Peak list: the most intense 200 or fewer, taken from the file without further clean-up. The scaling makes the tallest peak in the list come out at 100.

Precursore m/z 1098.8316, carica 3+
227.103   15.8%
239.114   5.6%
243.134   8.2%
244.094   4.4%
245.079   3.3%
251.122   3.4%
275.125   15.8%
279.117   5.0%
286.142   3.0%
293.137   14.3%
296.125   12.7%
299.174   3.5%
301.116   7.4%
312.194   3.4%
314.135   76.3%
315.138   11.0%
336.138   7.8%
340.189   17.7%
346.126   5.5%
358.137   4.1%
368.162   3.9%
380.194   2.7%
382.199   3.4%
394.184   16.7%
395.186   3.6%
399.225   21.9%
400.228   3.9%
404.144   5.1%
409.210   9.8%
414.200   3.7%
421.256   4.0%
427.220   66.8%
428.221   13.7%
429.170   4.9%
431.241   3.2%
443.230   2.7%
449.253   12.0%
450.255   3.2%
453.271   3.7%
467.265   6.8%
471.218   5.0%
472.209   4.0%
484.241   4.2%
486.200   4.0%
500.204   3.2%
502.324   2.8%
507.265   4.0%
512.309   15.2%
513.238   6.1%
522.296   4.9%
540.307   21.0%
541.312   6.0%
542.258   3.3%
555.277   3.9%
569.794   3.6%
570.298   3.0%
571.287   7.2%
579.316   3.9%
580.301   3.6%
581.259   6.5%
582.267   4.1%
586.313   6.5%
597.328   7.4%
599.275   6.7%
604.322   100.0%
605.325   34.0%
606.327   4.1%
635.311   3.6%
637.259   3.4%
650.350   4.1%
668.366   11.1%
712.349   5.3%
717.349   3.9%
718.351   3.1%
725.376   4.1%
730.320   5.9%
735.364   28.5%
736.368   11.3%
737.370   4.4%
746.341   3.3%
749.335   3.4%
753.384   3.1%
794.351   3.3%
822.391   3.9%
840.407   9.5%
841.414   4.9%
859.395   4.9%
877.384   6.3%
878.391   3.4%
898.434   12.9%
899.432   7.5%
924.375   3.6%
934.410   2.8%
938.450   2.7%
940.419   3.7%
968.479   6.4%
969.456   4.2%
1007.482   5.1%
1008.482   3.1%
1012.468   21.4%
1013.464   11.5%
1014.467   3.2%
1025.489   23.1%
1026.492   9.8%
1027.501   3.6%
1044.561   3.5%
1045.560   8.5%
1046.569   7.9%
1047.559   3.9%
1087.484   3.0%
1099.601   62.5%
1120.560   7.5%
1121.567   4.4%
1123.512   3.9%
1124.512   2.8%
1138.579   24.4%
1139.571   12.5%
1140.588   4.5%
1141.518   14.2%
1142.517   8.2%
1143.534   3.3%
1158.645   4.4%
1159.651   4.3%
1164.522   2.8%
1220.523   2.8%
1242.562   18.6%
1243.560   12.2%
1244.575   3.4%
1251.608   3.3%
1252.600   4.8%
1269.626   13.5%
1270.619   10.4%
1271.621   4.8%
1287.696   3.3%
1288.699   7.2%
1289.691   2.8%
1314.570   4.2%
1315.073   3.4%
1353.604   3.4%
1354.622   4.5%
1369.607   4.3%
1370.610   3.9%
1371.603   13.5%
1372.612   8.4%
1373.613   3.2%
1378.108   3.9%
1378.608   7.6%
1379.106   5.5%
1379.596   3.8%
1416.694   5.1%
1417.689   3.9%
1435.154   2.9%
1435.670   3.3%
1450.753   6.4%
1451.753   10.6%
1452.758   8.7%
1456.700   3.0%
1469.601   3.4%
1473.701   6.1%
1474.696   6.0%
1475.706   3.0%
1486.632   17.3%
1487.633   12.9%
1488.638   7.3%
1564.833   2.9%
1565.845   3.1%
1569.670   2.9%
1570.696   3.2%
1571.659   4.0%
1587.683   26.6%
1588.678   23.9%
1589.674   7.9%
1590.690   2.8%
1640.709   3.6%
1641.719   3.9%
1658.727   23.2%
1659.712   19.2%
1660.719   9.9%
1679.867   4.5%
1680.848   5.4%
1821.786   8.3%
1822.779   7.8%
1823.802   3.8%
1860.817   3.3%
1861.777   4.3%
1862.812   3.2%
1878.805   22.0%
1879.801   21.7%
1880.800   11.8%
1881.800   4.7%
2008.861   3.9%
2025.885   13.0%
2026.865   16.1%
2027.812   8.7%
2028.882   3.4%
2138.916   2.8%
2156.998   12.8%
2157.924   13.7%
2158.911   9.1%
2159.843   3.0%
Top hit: SPELIGAGDQGIMFGYATDETENYMPLTHH
Reliability: confident, 99%
Could also be: -
Modifications: none
Molecular formula: C144H212N36O49S2
Monoisotopic mass: 3293.4645 Da
Error: +2.6 ppm
Bond coverage: 26 of 29
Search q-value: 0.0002
Residues whose order the peaks leave open: S1-E3
Peaks accounted for:
| m/z | ion |
|---|---|
| 227.103 | internal PE |
| 239.114 | internal TH |
| 243.134 | internal EL |
| 244.094 | internal DQ |
| 245.079 | internal DE |
| 251.122 | internal MF-CO |
| 275.125 | y2-H2O |
| 279.117 | internal MF |
| 286.142 | a3 |
| 293.137 | y2 |
| 296.125 | b3-H2O |
| 299.174 | internal QGI |
| 301.116 | internal GDQ |
| 312.194 | internal PLT |
| 314.135 | b3 |
| 315.138 | b3 13C |
| 336.138 | internal MFG |
| 340.189 | internal PEL |
| 346.126 | internal TDE |
| 358.137 | internal GDQG |
| 368.162 | internal FGY |
| 394.184 | y3 |
| 395.186 | y3 13C |
| 399.225 | a4 |
| 400.228 | a4 13C |
| 409.210 | b4-H2O |
| 414.200 | internal DQGI |
| 427.220 | b4 |
| 428.221 | b4 13C |
| 449.253 | internal PLTH |
| 450.255 | internal PLTH 13C |
| 453.271 | internal PELI |
| 507.265 | y4 |
| 512.309 | a5 |
| 522.296 | b5-H2O |
| 540.307 | b5 |
| 541.312 | b5 13C |
| 579.316 | b6-H2O |
| 586.313 | y5-H2O |
| 597.328 | b6 |
| 604.322 | y5 |
| 605.325 | y5 13C |
| 606.327 | y5 13C2 |
| 650.350 | b7-H2O |
| 668.366 | b7 |
| 717.349 | y6-H2O |
| 718.351 | y6-H2O 13C |
| 725.376 | b8 |
| 735.364 | y6 |
| 736.368 | y6 13C |
| 737.370 | y6 13C2 |
| 794.351 | y13 2+ |
| 822.391 | b9-H2O |
| 840.407 | b9 |
| 841.414 | b9 13C |
| 898.434 | y7 |
| 899.432 | y7 13C |
| 968.479 | b10 |
| 1007.482 | b11-H2O |
| 1008.482 | b11-H2O 13C |
| 1012.468 | y8 |
| 1013.464 | y8 13C |
| 1014.467 | y8 13C2 |
| 1025.489 | b11 |
| 1026.492 | b11 13C |
| 1027.501 | b11 13C2 |
| 1120.560 | b12-H2O |
| 1121.567 | b12-H2O 13C |
| 1123.512 | y9-H2O |
| 1124.512 | y9-H2O 13C |
| 1138.579 | b12 |
| 1141.518 | y9 |
| 1142.517 | y9 13C |
| 1242.562 | y10 |
| 1243.560 | y10 13C |
| 1251.608 | b13-H2O |
| 1252.600 | b13-NH3 |
| 1269.626 | b13 |
| 1270.619 | b13 13C |
| 1271.621 | b13 13C2 |
| 1353.604 | y11-H2O |
| 1369.607 | y25-NH3 2+ |
| 1371.603 | y11 |
| 1372.612 | y11 13C |
| 1373.613 | y11 13C2 |
| 1378.108 | y25 2+ |
| 1378.608 | y25 2+ 13C |
| 1379.106 | y25 2+ 13C2 |
| 1379.596 | y25 2+ 13C3 |
| 1416.694 | b14 |
| 1417.689 | b14 13C |
| 1456.700 | b15-NH3 |
| 1469.601 | y12-NH3 |
| 1473.701 | b15 |
| 1474.696 | b15 13C |
| 1475.706 | b15 13C2 |
| 1486.632 | y12 |
| 1487.633 | y12 13C |
| 1488.638 | y12 13C2 |
| 1569.670 | y13-H2O |
| 1587.683 | y13 |
| 1588.678 | y13 13C |
| 1589.674 | y13 13C2 |
| 1590.690 | y13 13C3 |
| 1640.709 | y14-H2O |
| 1641.719 | y14-H2O 13C |
| 1658.727 | y14 |
| 1821.786 | y15 |
| 1822.779 | y15 13C |
| 1860.817 | y16-H2O |
| 1861.777 | y16-NH3 |
| 1878.805 | y16 |
| 1879.801 | y16 13C |
| 1880.800 | y16 13C2 |
| 1881.800 | y16 13C3 |
| 2008.861 | y17-NH3 |
| 2025.885 | y17 |
| 2138.916 | y18-H2O |

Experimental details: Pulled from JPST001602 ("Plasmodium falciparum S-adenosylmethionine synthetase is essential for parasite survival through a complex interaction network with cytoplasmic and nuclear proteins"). Sample details: organism: Plasmodium falciparum; strain: NF54; extract: streptavidin pull-down of biotinylated proteins; method: nanoLC-MS/MS Orbitrap Exploris 480 DDA positive mode. Digestion of the proteins employed trypsin. Spectra were acquired by HCD fragmentation.